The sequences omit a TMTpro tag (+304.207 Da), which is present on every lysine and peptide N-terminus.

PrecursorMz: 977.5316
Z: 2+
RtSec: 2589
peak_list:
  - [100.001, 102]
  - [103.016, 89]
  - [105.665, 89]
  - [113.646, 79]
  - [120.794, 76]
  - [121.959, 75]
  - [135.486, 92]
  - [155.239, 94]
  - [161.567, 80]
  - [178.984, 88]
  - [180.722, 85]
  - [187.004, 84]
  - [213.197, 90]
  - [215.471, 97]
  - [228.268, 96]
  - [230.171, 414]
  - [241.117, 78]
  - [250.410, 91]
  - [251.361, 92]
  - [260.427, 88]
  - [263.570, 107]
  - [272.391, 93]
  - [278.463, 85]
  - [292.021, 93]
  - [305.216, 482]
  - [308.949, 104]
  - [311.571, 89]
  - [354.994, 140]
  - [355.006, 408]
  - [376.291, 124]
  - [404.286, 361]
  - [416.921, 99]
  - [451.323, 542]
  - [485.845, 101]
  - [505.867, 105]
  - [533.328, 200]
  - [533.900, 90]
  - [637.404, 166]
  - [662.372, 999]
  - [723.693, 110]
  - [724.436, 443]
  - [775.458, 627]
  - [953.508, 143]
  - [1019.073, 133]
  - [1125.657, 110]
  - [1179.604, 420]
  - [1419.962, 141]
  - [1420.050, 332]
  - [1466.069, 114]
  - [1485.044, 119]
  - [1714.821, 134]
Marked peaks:
451.323 y1+
637.404 y2+
724.436 y3+
953.508 y5+
1179.604 y7+
404.286 b1+
533.328 b2+
662.372 b3+
775.458 b4+
376.291 a1+
305.216 tag ion
Likeliest peptide: VEEIPENDSWK
How sure: 99%
Formula: C75[13C]14H138N16[15N]4O28 | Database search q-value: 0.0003 | Protein's organism: Mus musculus | Residues the ladder does not order: P5-E6, N7-D8

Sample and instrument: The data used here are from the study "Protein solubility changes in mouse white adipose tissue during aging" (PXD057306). The sample originates from Mus musculus. Sample details: run type: fraction series; material: white adipose tissue; fraction: basic pH reverse phase fraction 19. Digestion of the proteins employed trypsin. Data were collected with HCD fragmentation on Q Exactive HF.